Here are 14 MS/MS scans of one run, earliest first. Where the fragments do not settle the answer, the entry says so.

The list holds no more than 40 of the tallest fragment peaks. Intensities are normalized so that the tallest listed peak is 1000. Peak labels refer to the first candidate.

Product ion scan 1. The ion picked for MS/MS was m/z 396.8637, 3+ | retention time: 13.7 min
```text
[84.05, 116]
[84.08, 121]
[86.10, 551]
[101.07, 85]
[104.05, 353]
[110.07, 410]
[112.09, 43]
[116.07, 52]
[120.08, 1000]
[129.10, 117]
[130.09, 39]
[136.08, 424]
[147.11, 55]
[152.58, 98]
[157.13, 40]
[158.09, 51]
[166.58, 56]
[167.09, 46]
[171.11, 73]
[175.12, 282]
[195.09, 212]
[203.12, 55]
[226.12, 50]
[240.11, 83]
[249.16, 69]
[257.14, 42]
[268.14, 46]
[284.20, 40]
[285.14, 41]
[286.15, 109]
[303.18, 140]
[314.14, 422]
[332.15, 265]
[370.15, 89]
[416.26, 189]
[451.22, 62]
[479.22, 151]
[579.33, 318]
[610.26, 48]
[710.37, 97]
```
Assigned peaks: nothing assigned
Leading candidate: no peptide assigned
Measured neutral mass: 1187.569 Da

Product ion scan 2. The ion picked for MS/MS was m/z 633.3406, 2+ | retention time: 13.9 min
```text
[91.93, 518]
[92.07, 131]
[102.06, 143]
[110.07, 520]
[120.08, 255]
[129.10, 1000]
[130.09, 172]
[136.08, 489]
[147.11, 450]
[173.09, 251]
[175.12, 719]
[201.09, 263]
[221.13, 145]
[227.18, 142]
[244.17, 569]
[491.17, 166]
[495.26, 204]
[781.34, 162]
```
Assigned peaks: nothing assigned
Leading candidate: no peptide assigned
Measured neutral mass: 1264.667 Da

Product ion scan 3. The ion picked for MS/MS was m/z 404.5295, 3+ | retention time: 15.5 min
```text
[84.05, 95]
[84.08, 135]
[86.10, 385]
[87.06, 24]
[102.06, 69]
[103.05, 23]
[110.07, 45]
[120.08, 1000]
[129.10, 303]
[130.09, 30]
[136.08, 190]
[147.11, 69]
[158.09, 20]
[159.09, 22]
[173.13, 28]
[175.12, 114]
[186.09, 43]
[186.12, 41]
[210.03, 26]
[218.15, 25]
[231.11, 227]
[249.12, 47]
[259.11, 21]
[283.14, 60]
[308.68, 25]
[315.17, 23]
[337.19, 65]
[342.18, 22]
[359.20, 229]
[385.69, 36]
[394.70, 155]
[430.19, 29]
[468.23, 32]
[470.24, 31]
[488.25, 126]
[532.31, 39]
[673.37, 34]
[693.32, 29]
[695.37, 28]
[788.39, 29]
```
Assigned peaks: 147.11 -> y1+ +K, 129.10 -> y1-H2O+, 130.09 -> y1-NH3+, 84.05 -> immonium Q-NH3, 84.08 -> immonium K-NH3, 86.10 -> immonium L/I, 136.08 -> immonium Y
Leading candidate: QAAYAADTC[+57.0215]LK
Estimated confidence: 35%
Runners-up: none close
Measured neutral mass: 1210.567 Da

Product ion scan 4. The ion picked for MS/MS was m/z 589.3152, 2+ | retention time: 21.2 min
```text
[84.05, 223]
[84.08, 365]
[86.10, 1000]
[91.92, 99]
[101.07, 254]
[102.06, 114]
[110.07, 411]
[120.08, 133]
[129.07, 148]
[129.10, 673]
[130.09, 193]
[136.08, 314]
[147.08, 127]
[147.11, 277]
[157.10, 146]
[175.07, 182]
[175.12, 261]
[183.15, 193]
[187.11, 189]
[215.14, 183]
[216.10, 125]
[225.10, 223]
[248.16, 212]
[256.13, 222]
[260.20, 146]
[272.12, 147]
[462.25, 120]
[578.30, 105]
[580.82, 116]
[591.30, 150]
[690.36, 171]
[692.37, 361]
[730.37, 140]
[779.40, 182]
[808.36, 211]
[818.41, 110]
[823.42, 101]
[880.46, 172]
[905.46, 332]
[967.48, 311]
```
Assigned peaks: nothing assigned
Leading candidate: unidentified
Measured neutral mass: 1176.616 Da

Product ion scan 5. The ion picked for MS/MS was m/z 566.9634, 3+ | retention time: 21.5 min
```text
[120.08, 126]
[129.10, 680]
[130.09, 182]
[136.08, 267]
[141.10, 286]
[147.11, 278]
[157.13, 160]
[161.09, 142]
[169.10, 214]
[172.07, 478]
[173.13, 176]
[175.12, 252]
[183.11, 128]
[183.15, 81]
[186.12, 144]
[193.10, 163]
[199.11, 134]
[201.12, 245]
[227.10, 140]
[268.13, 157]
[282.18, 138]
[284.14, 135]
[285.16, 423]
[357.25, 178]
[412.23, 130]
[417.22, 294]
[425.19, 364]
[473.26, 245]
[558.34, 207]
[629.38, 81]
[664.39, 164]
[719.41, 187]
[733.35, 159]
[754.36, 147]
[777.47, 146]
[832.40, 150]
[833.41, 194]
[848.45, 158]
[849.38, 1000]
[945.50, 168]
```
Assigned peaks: nothing assigned
Leading candidate: none found
Measured neutral mass: 1697.868 Da

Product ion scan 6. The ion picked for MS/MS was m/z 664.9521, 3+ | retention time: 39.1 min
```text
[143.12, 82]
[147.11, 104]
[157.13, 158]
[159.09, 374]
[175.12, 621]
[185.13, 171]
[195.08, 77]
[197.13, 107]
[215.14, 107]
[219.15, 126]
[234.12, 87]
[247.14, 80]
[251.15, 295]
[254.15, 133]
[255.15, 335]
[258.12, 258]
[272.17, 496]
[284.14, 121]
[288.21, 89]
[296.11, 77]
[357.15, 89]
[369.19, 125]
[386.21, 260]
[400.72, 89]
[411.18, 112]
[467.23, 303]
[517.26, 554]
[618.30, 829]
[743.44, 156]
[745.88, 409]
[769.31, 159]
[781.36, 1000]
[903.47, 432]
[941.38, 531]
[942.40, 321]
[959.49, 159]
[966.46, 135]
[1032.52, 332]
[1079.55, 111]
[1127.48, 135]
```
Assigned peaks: nothing assigned
Leading candidate: no peptide assigned
Measured neutral mass: 1991.834 Da

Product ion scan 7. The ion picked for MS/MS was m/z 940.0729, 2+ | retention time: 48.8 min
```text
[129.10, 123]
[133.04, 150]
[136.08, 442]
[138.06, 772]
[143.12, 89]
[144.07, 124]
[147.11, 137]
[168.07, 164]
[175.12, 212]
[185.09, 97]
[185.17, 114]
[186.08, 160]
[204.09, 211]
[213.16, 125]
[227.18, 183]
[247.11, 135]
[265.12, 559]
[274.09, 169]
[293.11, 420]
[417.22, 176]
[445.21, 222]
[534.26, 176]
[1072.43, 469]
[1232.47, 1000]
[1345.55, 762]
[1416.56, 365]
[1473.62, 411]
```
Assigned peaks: nothing assigned
Leading candidate: no reliable match
Measured neutral mass: 1878.131 Da

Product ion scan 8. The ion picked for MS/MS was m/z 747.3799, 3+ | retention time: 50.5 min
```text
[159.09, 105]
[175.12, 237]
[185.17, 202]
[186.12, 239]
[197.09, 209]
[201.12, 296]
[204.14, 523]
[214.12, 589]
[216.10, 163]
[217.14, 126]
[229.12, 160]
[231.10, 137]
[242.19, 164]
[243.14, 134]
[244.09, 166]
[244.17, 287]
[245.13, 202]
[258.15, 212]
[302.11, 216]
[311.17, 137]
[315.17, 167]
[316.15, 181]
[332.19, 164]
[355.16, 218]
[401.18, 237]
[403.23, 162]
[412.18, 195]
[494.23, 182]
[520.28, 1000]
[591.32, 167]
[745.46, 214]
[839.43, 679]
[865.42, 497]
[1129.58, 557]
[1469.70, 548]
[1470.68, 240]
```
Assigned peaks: nothing assigned
Leading candidate: unassigned
Measured neutral mass: 2239.118 Da

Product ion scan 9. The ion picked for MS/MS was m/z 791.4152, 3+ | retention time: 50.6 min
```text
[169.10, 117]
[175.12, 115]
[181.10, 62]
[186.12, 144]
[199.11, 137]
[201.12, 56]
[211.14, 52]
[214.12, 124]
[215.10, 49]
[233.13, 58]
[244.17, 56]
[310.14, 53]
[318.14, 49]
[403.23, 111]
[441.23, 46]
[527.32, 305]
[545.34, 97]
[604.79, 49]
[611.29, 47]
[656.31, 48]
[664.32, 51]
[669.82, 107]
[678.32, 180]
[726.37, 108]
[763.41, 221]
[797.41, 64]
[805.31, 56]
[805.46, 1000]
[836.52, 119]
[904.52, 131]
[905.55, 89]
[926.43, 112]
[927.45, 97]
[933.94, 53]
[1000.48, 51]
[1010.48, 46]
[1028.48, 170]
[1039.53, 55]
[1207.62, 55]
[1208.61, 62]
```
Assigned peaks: nothing assigned
Leading candidate: no reliable match
Measured neutral mass: 2371.224 Da

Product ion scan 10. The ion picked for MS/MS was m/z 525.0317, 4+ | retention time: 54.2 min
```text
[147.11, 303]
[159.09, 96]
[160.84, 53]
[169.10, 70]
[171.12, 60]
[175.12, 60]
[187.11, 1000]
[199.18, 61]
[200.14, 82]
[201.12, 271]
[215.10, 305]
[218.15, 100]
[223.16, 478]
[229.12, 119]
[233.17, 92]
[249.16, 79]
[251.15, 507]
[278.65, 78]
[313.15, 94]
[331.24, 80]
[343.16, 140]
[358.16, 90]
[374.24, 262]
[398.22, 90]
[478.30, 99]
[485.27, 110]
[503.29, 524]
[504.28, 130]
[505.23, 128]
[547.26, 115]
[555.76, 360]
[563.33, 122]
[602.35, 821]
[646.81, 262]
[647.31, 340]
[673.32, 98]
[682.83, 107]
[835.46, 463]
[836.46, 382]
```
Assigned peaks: nothing assigned
Leading candidate: not identified
Measured neutral mass: 2096.098 Da

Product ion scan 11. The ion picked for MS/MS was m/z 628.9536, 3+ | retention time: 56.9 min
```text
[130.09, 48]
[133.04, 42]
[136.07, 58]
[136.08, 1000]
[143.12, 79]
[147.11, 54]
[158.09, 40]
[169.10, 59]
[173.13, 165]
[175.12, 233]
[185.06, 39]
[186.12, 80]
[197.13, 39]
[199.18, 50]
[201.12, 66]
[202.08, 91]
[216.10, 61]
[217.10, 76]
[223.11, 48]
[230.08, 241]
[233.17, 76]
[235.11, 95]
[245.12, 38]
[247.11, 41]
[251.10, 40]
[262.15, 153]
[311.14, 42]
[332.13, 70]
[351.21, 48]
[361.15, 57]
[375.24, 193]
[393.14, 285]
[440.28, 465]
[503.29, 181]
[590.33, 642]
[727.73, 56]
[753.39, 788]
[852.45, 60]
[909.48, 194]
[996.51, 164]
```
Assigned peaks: nothing assigned
Leading candidate: unidentified
Measured neutral mass: 1883.839 Da

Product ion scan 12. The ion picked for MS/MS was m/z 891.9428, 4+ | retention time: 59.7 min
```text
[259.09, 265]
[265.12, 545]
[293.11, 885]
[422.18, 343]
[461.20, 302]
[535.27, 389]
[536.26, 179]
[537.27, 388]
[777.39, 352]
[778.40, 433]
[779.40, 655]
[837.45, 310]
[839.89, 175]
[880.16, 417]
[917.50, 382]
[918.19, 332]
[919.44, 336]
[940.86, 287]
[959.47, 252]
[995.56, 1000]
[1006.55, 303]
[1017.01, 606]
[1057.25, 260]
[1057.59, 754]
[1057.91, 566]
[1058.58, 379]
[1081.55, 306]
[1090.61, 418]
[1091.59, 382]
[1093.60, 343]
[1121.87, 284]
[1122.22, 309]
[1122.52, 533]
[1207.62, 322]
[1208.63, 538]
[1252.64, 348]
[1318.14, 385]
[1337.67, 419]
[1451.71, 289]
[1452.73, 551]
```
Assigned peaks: nothing assigned
Leading candidate: none found
Measured neutral mass: 3563.742 Da

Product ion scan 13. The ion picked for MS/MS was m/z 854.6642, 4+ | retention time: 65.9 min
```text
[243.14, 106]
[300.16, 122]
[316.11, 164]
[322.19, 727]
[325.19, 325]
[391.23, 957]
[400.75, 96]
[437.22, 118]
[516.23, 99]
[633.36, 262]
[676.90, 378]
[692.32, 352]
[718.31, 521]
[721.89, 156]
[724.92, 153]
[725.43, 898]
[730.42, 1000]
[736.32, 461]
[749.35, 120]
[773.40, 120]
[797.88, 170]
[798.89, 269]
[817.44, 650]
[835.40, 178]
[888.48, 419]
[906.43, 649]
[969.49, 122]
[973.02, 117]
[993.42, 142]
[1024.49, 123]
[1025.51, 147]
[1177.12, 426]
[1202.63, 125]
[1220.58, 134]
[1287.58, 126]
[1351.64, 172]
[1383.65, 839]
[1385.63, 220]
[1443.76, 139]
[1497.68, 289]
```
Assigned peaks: nothing assigned
Leading candidate: no peptide assigned
Measured neutral mass: 3414.628 Da

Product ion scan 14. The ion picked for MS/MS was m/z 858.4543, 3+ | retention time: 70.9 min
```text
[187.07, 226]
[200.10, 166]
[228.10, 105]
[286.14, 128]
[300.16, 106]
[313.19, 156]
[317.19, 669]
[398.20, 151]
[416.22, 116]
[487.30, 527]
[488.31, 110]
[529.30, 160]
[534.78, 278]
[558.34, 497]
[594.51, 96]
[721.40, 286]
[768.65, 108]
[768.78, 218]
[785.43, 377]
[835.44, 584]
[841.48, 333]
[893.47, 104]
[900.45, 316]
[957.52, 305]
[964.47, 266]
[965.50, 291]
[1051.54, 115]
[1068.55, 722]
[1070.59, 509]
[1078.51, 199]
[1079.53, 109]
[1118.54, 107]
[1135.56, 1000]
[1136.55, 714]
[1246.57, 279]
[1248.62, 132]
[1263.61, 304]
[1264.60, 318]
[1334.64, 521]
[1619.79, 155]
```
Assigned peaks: nothing assigned
Leading candidate: unidentified
Measured neutral mass: 2572.341 Da

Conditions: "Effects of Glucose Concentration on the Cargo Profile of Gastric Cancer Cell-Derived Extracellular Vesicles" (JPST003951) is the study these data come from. The sample comes from Mus musculus. The study asks how glucose availability shapes the cargo of extracellular vesicles released by gastric cancer cells. GAN-KP mouse gastric cancer cells were cultured in normal glucose, high glucose or long-term high glucose (a model of chronic diabetes), and EVs from the conditioned media were profiled by proteomics and transcriptomics. Protease for the digest: trypsin. Tandem mass spectra were obtained on Q Exactive.